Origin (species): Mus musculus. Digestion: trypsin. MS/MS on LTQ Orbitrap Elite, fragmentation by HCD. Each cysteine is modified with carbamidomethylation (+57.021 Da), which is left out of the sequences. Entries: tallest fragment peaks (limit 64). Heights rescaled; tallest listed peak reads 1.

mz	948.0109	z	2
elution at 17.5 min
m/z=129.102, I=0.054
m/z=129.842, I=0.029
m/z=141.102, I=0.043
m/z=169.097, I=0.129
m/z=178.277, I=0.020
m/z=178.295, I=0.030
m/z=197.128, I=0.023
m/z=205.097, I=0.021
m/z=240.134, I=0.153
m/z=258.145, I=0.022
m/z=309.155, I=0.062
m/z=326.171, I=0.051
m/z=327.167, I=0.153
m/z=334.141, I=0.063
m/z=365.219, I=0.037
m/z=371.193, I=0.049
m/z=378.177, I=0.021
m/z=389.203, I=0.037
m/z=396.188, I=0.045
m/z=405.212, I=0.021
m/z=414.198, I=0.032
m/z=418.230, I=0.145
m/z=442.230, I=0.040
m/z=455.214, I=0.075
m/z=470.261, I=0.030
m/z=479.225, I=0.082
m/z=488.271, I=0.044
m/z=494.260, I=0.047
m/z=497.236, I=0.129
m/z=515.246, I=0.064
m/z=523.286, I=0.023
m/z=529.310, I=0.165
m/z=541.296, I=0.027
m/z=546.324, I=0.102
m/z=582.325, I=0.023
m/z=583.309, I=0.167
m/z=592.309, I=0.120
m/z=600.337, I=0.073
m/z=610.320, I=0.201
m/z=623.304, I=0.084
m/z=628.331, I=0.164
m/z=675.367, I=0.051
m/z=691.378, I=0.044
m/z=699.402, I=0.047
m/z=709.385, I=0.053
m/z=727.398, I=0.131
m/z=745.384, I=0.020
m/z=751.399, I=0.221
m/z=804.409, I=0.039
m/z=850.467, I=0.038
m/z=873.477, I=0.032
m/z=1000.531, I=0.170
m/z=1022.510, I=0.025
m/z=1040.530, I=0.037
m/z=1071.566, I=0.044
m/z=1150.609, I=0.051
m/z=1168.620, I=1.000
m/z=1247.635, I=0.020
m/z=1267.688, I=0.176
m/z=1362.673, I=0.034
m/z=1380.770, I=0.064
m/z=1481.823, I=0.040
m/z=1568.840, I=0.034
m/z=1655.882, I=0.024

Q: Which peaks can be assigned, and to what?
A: 418.230 is y4, 546.324 is y5, 675.367 is y6, 804.409 is y7, 1000.531 is y9, 1071.566 is y10, 1168.620 is y11, 1267.688 is y12, 1380.770 is y13, 1481.823 is y14, 1568.840 is y15, 1655.882 is y16, 169.097 is b2, 240.134 is b3, 327.167 is b4, 414.198 is b5, 515.246 is b6, 628.331 is b7, 727.398 is b8, 129.102 is y1-H2O, 1150.609 is y11-H2O, 309.155 is b4-H2O, 396.188 is b5-H2O, 497.236 is b6-H2O, 610.320 is b7-H2O, 709.385 is b8-H2O, 141.102 is a2, 600.337 is a7, 699.402 is a8, 197.128 is int VP, 258.145 is int EK, 326.171 is int PVE, 365.219 is int VPAP, 389.203 is int SSTL, 442.230 is int EKPS, 455.214 is int PVEE, 494.260 is int PAPVE, 583.309 is int PVEEK, 623.304 is int PAPVEE

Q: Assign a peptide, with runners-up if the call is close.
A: PAASSTLVPAPVEEKPSSK, probability 99%

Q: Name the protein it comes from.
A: H1.6 linker histone, cluster member (H1f6, I7HFT9), residues 6 to 24.

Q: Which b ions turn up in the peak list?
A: b2, b3, b4, b5, b6, b7 and b8.

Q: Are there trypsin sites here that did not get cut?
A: There are none.